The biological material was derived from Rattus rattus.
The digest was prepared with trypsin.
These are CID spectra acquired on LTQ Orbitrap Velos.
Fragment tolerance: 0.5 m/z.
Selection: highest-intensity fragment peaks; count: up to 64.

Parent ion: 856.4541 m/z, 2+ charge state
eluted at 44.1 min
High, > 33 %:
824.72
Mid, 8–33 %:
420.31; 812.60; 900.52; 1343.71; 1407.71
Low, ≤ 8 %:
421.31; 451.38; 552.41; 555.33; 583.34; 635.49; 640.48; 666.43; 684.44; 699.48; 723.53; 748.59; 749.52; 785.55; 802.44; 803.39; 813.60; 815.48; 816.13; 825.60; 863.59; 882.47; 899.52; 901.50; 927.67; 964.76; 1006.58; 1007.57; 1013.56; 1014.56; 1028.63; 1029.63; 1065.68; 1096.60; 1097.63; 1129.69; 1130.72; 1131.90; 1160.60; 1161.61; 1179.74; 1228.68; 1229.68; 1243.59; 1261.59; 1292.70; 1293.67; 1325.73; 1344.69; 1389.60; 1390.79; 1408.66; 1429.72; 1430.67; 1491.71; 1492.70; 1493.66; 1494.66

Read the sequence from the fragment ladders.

The precursor at m/z 856.4541 with charge 2+ has a neutral mass of 1710.894 Da.

y ions read from the C-terminal end; the starting point is water plus a proton (19.018):
y1 451.38: +432.36 = K(+304.21)
y2 552.41: +101.03 = T
y3 699.48: +147.07 = a gap consistent with F, or M(+15.99)
y4 812.60: +113.12 = L/I
y6 1028.63: +216.03 = maybe D + T, or E + S; order not shown
y7 1129.69: +101.06 = T
y8 1292.70: +163.01 = Y
Gap from the last y ion to MH+: 419.20 = D with the terminal +304.21

The b series is read from the N-terminus and starts from a proton (1.007):
b1 420.31: +419.30 = D with the terminal +304.21
b2 583.34: +163.03 = Y
b3 684.44: +101.10 = T
b5 900.52: +216.08 = maybe D + T, or E + S; order not shown
b6 1013.56: +113.04 = L/I
b7 1160.60: +147.04 = a gap consistent with F, or M(+15.99)
Taking water and the last b ion from MH+ leaves 533.29 = maybe K(+304.21) + T; order not shown

The steps fix (itraq8)-DYT(216.08 Da)L(147.04 Da)TK(itraq8), where a mass stands for residues that they leave open. Mass does not tell L from I, so L stands for either.

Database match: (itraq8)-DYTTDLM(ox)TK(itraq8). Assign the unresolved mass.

- TD: calculated 216.075, observed 216.08
- M(ox): calculated 147.035, observed 147.04
Its calculated mass is 1710.896 Da, and the precursor gives 1710.894.

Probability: 99%
Identified fragments:
b1 420.31
b1 isotope 421.31
y1 451.38
y2 552.41
b2 583.34
b3 684.44
y3 699.48
y4 812.60
y4 isotope 813.60
b5 900.52
b5 isotope 901.50
b6 1013.56
b6 isotope 1014.56
y6 1028.63
y6 isotope 1029.63
y7 1129.69
y7 isotope 1130.72
b7 1160.60
b7 isotope 1161.61
y8 1292.70
y8 isotope 1293.67